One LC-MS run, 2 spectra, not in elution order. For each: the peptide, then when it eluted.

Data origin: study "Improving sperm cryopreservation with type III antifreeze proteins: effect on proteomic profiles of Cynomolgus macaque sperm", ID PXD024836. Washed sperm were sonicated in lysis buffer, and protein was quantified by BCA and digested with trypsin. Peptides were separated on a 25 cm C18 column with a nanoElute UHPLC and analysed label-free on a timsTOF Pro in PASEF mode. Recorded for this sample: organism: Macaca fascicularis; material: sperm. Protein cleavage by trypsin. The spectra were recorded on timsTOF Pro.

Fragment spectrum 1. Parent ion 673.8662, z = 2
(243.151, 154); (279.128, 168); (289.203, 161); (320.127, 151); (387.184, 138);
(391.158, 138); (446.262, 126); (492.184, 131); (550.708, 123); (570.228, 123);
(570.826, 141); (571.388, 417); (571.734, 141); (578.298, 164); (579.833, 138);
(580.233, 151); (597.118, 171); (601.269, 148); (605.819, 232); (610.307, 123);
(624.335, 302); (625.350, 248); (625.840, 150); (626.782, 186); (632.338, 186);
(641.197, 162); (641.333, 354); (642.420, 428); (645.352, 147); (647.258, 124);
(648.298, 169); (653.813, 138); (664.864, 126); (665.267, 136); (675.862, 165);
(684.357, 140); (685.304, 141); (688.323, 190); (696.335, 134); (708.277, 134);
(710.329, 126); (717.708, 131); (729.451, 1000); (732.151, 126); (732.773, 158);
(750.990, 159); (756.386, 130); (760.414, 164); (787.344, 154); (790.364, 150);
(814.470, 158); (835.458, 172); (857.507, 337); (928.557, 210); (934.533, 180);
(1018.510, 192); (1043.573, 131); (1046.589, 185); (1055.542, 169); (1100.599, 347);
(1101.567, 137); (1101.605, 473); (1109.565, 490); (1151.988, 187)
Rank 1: VFGDAQSALIGLR (99%)
Ions assigned:
(243.151, 154) ?; (279.128, 168) ?; (289.203, 161) ?; (320.127, 151) ?; (387.184, 138) ?;
(391.158, 138) internal FGDA; (446.262, 126) ?; (492.184, 131) ?; (550.708, 123) ?; (570.228, 123) ?;
(570.826, 141) ?; (571.388, 417) y5+; (571.734, 141) ?; (578.298, 164) ?; (579.833, 138) ?;
(580.233, 151) ?; (597.118, 171) ?; (601.269, 148) b6-NH3+; (605.819, 232) ?; (610.307, 123) ?;
(624.335, 302) y12++; (625.350, 248) ?; (625.840, 150) ?; (626.782, 186) ?; (632.338, 186) ?;
(641.197, 162) ?; (641.333, 354) ?; (642.420, 428) y6+; (645.352, 147) ?; (647.258, 124) ?;
(648.298, 169) ?; (653.813, 138) ?; (664.864, 126) prec-H2O++; (665.267, 136) ?; (675.862, 165) ?;
(684.357, 140) ?; (685.304, 141) ?; (688.323, 190) ?; (696.335, 134) ?; (708.277, 134) ?;
(710.329, 126) ?; (717.708, 131) ?; (729.451, 1000) y7+; (732.151, 126) ?; (732.773, 158) ?;
(750.990, 159) ?; (756.386, 130) ?; (760.414, 164) ?; (787.344, 154) ?; (790.364, 150) ?;
(814.470, 158) ?; (835.458, 172) ?; (857.507, 337) y8+; (928.557, 210) y9+; (934.533, 180) ?;
(1018.510, 192) ?; (1043.573, 131) y10+; (1046.589, 185) ?; (1055.542, 169) ?; (1100.599, 347) y11+;
(1101.567, 137) ?; (1101.605, 473) y11+ isotope; (1109.565, 490) ?; (1151.988, 187) ?
RT: 49.1 min

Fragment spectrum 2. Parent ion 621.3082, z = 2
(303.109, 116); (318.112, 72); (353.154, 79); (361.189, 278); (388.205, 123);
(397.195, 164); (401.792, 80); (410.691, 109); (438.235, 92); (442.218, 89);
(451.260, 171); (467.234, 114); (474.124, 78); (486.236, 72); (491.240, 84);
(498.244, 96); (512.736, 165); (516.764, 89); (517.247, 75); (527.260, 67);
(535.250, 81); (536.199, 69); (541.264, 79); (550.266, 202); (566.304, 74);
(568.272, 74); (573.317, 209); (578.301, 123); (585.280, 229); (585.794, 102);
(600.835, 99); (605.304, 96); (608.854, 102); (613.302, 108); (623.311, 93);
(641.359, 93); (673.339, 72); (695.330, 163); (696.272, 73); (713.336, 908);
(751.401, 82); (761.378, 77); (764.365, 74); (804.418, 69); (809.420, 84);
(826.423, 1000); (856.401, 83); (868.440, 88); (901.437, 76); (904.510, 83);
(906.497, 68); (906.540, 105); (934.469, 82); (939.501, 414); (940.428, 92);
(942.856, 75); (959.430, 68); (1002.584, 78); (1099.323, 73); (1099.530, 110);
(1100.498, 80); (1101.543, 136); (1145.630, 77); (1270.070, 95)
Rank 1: AAC(cam)IIQSHWR (99%)
Ions assigned:
(303.109, 116) b3+; (318.112, 72) ?; (353.154, 79) internal QSH; (361.189, 278) y2+; (388.205, 123) ?;
(397.195, 164) ?; (401.792, 80) ?; (410.691, 109) ?; (438.235, 92) ?; (442.218, 89) ?;
(451.260, 171) ?; (467.234, 114) ?; (474.124, 78) ?; (486.236, 72) ?; (491.240, 84) ?;
(498.244, 96) y3+; (512.736, 165) ?; (516.764, 89) ?; (517.247, 75) ?; (527.260, 67) ?;
(535.250, 81) ?; (536.199, 69) ?; (541.264, 79) y8-H2O++; (550.266, 202) y8++; (566.304, 74) ?;
(568.272, 74) ?; (573.317, 209) ?; (578.301, 123) ?; (585.280, 229) y4+; (585.794, 102) y9++;
(600.835, 99) ?; (605.304, 96) ?; (608.854, 102) ?; (613.302, 108) ?; (623.311, 93) ?;
(641.359, 93) ?; (673.339, 72) ?; (695.330, 163) y5-H2O+; (696.272, 73) ?; (713.336, 908) y5+;
(751.401, 82) ?; (761.378, 77) ?; (764.365, 74) ?; (804.418, 69) ?; (809.420, 84) ?;
(826.423, 1000) y6+; (856.401, 83) ?; (868.440, 88) ?; (901.437, 76) ?; (904.510, 83) ?;
(906.497, 68) ?; (906.540, 105) ?; (934.469, 82) ?; (939.501, 414) y7+; (940.428, 92) ?;
(942.856, 75) ?; (959.430, 68) ?; (1002.584, 78) ?; (1099.323, 73) ?; (1099.530, 110) y8+;
(1100.498, 80) ?; (1101.543, 136) ?; (1145.630, 77) ?; (1270.070, 95) ?
RT: 15.8 min